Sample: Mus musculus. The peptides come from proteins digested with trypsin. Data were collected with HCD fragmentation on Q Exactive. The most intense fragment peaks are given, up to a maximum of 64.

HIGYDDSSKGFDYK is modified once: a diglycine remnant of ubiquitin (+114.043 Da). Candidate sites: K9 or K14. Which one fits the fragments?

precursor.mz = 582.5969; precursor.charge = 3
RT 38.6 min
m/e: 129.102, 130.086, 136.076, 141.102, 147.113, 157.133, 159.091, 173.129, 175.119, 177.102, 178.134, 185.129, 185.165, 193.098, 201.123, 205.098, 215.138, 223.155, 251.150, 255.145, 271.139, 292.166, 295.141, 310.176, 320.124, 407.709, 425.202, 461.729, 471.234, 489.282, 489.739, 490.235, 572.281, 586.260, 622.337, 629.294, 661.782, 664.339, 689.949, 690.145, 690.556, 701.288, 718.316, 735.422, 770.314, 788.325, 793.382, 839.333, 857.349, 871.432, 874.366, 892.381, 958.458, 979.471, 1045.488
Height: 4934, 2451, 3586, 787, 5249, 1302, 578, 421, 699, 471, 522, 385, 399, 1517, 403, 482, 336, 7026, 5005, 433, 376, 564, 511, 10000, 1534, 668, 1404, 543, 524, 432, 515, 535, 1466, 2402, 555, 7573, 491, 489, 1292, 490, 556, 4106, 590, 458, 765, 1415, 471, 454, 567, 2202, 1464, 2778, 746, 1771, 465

Supporting ion data: y1 at 147.113, y2 at 310.176 and y5 at 629.294. Fit: K9, not K14. Modification site K9, peptide HIGYDDSSK(gg)GFDYK.

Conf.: near certain, 99%
Fragment annotation: 147.11 = y1; 310.18 = y2; 425.20 = y3; 629.29 = y5; 871.43 = y6; 958.46 = y7; 1045.49 = y8; 251.15 = b2; 471.23 = b4; 586.26 = b5; 701.29 = b6; 788.33 = b7; 129.10 = y1-18; 130.09 = y1-17; 292.17 = y2-18; 770.31 = b7-18; 857.35 = b8-18; 223.16 = a2; 177.10 = GF-28 internal; 205.10 = GF internal; 320.12 = GFD internal; 136.08 = immonium Y